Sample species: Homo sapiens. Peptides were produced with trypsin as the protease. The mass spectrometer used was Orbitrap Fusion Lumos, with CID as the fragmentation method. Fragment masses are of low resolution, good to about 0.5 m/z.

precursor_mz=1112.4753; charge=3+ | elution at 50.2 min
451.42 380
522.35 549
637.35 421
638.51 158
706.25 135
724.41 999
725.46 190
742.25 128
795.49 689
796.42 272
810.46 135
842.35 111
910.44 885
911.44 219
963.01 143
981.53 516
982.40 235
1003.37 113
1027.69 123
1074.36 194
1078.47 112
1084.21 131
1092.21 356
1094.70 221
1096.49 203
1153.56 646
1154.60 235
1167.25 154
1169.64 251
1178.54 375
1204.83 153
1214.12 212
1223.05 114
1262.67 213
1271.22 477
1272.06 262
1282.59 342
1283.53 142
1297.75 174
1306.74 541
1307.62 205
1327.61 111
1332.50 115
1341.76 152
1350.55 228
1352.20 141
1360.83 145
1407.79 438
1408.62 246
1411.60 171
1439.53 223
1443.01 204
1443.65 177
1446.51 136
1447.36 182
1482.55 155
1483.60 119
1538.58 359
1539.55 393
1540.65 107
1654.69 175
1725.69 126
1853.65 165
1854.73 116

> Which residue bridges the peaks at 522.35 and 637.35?
For a gap of 115.00, the match is aspartate (D), with residue mass 115.03.

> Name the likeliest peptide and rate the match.
GEQEGDEEEEGHIVDAEAEEGDADASDAK[TMTpro] - confident, 99%

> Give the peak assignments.
451.42: y1+, 522.35: y2+, 637.35: y3+, 638.51: y3+ iso1, 724.41: y4+, 725.46: y4+ iso1, 795.49: y5+, 796.42: y5+ iso1, 842.35: y14++, 910.44: y6+, 911.44: y6+ iso1, 963.01: b18++, 981.53: y7+, 982.40: y7+ iso1, 1003.37: b9+, 1027.69: b19++, 1074.36: y18++, 1078.47: y8-H2O+, 1092.21: b20++, 1096.49: y8+, 1153.56: y9+, 1154.60: y9+ iso1, 1167.25: y20++, 1271.22: b24++, 1282.59: y10+, 1283.53: y10+ iso1, 1306.74: b25++, 1360.83: y23++, 1407.79: b27++, 1411.60: y11+, 1439.53: b13+, 1443.01: b28++, 1446.51: y25++, 1482.55: y12+, 1483.60: y12+ iso1, 1538.58: b14+, 1539.55: b14+ iso1, 1853.65: b17+, 1854.73: b17+ iso1